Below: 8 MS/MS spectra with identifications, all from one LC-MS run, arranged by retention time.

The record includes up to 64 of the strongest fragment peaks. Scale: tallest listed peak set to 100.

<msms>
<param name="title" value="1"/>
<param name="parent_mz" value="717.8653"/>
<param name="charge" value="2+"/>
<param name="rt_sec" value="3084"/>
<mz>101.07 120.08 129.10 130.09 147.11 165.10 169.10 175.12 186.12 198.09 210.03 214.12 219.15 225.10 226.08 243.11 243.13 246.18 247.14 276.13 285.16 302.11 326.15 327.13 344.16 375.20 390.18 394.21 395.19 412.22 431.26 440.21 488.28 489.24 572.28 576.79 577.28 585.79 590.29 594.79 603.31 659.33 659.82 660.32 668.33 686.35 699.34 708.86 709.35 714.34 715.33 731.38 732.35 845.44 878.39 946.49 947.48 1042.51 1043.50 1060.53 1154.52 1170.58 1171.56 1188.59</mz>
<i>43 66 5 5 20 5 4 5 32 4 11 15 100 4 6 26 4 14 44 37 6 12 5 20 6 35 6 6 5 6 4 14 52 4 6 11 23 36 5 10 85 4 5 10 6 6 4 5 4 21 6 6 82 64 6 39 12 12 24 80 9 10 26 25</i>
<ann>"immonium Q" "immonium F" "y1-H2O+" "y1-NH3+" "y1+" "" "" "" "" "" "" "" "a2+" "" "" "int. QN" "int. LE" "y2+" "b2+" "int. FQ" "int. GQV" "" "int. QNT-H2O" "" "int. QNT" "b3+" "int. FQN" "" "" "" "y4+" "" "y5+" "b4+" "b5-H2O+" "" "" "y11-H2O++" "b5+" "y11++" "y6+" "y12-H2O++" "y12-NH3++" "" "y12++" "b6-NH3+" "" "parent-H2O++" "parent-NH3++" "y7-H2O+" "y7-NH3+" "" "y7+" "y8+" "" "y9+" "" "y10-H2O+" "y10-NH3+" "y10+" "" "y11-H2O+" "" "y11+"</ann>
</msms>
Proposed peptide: VFQNTLEN[Deamidated]GGQVK
How sure: secure, 99%
Not ruled out: none
Mods: deamidation on N8; Monoisotopic mass: 1433.7151 Da; Source protein: Aspartate--tRNA ligase (aspS, A0A3S6QUK1); Neutral mass: 1433.716 Da

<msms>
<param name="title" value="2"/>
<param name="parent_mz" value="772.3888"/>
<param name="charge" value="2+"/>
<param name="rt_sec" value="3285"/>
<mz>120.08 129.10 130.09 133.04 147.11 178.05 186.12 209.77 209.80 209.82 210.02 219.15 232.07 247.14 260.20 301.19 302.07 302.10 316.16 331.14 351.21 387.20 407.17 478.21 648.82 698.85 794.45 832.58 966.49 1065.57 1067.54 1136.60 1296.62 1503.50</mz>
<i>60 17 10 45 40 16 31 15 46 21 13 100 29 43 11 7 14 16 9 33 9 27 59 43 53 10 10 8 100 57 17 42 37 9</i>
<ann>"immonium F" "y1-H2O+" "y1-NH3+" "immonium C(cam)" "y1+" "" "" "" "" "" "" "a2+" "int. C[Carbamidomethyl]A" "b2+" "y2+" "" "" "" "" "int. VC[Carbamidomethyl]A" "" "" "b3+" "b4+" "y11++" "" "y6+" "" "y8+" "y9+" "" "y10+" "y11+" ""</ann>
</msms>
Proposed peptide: FVC[Carbamidomethyl]AVGDEKYNIK at M+1
How sure: secure, 99%
Not ruled out: none
Mods: carbamidomethylation on C3; Monoisotopic mass: 1541.7548 Da; Source protein: Fructokinase (BSQ49_00760, A0A3S6QMN7); Neutral mass: 1542.763 Da (M+1 peak)

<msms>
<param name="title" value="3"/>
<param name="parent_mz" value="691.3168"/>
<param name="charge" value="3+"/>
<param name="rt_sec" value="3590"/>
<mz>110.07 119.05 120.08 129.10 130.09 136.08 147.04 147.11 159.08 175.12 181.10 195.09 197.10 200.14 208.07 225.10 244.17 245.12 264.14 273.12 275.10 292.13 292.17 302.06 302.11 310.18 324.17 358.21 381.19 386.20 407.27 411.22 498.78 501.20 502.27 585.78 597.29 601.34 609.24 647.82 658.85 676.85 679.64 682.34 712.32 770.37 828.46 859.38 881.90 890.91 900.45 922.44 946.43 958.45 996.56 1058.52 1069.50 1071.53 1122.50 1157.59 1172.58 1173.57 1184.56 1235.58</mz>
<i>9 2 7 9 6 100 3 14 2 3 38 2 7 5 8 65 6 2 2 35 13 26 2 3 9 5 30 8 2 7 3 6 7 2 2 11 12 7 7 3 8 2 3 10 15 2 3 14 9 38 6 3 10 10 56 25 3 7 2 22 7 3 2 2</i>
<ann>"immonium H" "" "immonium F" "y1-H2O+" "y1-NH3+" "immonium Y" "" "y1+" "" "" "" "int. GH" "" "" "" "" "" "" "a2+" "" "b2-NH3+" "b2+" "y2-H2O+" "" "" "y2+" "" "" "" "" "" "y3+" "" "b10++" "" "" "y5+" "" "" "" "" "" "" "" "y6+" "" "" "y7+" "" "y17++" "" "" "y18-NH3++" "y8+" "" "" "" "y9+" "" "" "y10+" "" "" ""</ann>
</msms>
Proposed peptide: YQGGDNAGHTIVFN[Deamidated]GETYK
How sure: secure, 99%
Not ruled out: none
Mods: deamidation on N14; Monoisotopic mass: 2070.9283 Da; Source protein: Adenylosuccinate synthetase (purA, A0A3Q8CWR7); Neutral mass: 2070.929 Da

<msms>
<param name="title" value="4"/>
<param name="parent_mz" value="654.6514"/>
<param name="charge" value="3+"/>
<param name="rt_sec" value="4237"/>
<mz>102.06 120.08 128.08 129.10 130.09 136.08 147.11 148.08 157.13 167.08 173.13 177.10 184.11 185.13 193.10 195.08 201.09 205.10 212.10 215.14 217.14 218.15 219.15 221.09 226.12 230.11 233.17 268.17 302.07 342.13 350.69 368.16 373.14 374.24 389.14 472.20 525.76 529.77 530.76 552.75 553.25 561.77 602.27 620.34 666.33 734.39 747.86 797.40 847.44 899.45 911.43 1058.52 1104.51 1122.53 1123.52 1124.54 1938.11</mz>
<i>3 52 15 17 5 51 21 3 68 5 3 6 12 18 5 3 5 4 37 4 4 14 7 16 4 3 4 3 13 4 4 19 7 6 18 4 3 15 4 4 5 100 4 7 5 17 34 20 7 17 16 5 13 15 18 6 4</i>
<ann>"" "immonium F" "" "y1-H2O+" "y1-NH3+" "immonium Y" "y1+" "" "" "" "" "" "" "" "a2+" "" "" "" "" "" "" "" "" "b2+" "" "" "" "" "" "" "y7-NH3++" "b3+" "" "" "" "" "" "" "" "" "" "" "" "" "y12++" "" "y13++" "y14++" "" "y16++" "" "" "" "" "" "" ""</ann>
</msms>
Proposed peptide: YGFVYIDRDDQGNGTLK at M+1
How sure: probable, 90%
Not ruled out: none
Mods: none; Monoisotopic mass: 1959.9327 Da; Source protein: 6-phospho-beta-glucosidase (BSQ49_00615, A0A3Q8C8B9); Neutral mass: 1960.932 Da (M+1 peak)

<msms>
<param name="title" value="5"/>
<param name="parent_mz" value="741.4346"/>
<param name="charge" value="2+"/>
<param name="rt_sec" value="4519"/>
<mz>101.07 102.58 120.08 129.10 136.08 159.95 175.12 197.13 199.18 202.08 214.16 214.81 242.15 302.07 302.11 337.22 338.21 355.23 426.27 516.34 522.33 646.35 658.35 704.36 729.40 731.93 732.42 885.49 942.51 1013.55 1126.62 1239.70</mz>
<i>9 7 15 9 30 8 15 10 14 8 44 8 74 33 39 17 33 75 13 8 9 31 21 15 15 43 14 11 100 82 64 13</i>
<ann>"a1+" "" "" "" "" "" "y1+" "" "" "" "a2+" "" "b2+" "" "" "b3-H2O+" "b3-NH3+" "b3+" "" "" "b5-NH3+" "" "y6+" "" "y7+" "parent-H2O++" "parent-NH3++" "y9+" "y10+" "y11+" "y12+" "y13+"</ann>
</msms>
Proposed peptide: QLILAGGVAANQGLR at M+1
How sure: secure, 99%
Not ruled out: none
Mods: none; Monoisotopic mass: 1479.8522 Da; Source protein: tRNA N6-adenosine threonylcarbamoyltransferase (tsaD, A0A3Q8CJW0); Neutral mass: 1480.855 Da (M+1 peak)

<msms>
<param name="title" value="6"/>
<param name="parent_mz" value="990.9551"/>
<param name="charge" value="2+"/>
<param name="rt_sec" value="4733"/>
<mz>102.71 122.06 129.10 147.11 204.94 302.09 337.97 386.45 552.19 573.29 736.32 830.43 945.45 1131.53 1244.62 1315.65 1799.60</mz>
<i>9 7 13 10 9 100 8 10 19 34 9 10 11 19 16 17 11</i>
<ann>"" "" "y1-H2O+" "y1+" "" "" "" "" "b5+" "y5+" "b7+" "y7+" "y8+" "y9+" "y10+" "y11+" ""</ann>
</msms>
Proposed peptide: SEGDYIALWDEKPAEEK at M+1
How sure: probable, 90%
Not ruled out: none
Mods: none; Monoisotopic mass: 1978.9160 Da; Source protein: Nicotinate phosphoribosyltransferase (BSQ49_02685, A0A3Q8C8T5); Neutral mass: 1979.896 Da (M+1 peak)

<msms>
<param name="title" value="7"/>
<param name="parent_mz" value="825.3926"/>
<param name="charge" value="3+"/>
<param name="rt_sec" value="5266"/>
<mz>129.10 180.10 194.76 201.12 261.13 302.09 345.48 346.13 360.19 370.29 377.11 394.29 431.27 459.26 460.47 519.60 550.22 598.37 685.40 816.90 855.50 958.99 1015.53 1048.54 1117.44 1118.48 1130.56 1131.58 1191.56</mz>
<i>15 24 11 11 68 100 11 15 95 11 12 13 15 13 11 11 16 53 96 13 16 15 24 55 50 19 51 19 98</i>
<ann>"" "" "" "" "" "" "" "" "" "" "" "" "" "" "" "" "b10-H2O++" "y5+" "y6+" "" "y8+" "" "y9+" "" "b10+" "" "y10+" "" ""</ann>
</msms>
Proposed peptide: M[Oxidation]SHAELSDTELLDC[Carbamidomethyl]GISPNLVR at M+1
How sure: probable, 90%
Not ruled out: none
Mods: oxidation on M1 and carbamidomethylation on C14; Monoisotopic mass: 2472.1625 Da; Source protein: cysteine-S-conjugate beta-lyase (BSQ49_03915, A0A3S6QNI5); Neutral mass: 2473.156 Da (M+1 peak)

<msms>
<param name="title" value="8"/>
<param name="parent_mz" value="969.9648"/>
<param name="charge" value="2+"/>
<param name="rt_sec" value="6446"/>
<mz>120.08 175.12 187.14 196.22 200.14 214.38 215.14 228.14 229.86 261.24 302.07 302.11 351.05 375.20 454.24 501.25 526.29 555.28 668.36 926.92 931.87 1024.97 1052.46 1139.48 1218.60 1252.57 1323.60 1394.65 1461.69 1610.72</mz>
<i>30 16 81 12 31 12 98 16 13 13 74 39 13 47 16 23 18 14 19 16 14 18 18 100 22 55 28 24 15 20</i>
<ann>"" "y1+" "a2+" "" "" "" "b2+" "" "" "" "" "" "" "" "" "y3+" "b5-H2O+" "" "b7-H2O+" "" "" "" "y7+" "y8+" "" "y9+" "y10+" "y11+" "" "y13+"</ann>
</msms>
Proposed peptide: TIISEAAISSWYDYYR at M+1
How sure: secure, 99%
Not ruled out: none
Mods: none; Monoisotopic mass: 1936.9207 Da; Source protein: Xaa-Pro dipeptidyl-peptidase (pepX, A0A3Q8CS18); Neutral mass: 1937.915 Da (M+1 peak)

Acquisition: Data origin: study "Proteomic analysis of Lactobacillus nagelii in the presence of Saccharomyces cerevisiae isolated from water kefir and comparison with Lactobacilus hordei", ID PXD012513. Experimental condition: organism: Liquorilactobacillus hordei; strain: TMW 1.1822; material: whole culture cells; treatment: none (single culture); time: 10 hour; medium: water kefir medium. Digestion: trypsin. Mass spectrometer: Q Exactive HF. Fragmentation method: HCD.